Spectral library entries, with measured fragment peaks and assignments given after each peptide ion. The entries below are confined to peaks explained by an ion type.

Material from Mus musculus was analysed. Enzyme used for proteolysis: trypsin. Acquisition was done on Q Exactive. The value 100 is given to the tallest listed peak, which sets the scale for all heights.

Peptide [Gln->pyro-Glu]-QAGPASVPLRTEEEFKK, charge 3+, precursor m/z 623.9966
(638.850;100) = y10^2
(129.103;84) = y1-H2O
(732.401;67) = y12^2 iso1
(731.899;66) = y12^2
(337.151;51) = b4
(767.419;41) = y13^2
(309.156;35) = a4
(688.384;32) = y11^2
(380.194;28) = a5
(155.082;24) = a2
(147.113;23) = y1
(408.187;23) = b5
(477.210;20) = b6-H2O
(275.208;16) = y2
(183.077;16) = b2
(544.298;15) = y14^3
(130.087;14) = y1-NH3
(422.276;14) = y3
(276.171;13) = internal-FK
(238.119;10) = internal-PAS-H2O
(141.102;10) = internal-PA-CO
(169.098;9) = internal-PA
(256.129;8) = internal-PAS
(226.119;8) = internal-AGP
(758.409;7) = y13-H2O^2
Reliability: 99%